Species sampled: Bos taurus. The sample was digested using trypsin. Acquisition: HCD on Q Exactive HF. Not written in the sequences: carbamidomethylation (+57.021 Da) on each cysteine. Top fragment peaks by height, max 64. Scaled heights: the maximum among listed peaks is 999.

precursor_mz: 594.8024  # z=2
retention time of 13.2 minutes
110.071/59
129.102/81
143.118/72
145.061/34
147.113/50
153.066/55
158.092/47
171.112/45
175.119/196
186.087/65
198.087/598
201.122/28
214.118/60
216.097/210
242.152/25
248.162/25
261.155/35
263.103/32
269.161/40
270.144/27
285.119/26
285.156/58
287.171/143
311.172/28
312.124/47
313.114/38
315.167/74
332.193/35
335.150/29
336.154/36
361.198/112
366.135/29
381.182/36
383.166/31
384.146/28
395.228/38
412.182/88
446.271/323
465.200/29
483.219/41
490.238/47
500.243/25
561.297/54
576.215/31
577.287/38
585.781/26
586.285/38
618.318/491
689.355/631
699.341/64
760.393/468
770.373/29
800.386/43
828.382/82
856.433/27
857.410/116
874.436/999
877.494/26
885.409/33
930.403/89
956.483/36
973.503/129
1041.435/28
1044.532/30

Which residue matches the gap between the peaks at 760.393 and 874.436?
Here the gap is 114.043, a match for asparagine (N) with its residue mass of 114.043.

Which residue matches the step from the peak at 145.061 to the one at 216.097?
Between the peaks lies a gap of 71.036, matching alanine (A), for which the residue mass is 71.037.

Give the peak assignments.
| m/z | ion |
|---|---|
| 175.12 | y1 +R |
| 446.27 | y4 +GTI |
| 561.30 | y5 +D |
| 618.32 | y6 +G |
| 689.36 | y7 +A |
| 760.39 | y8 +A |
| 874.44 | y9 +N |
| 973.50 | y10 +V |
| 1044.53 | y11 +A |
| 145.06 | b2 +GS |
| 216.10 | b3 +A |
| 315.17 | b4 +V |
| 500.24 | b6 +NA |
| 158.09 | y1-NH3 |
| 856.43 | y9-H2O |
| 857.41 | y9-NH3 |
| 956.48 | y10-NH3 |
| 198.09 | b3-H2O |
| 412.18 | b5-NH3 |
| 483.22 | b6-NH3 |
| 287.17 | a4 |
| 586.29 | p-NH3 2+ |
| 143.12 | internal AV-CO |
| 171.11 | internal AV |
| 186.09 | internal NA |
| 214.12 | internal VN |
| 285.16 | internal AVN |

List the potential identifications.
GSAVNAAGDGTIR
Posterior probability: 0.99

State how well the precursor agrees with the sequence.
Computed m/z 594.8020, giving +0.7 ppm error.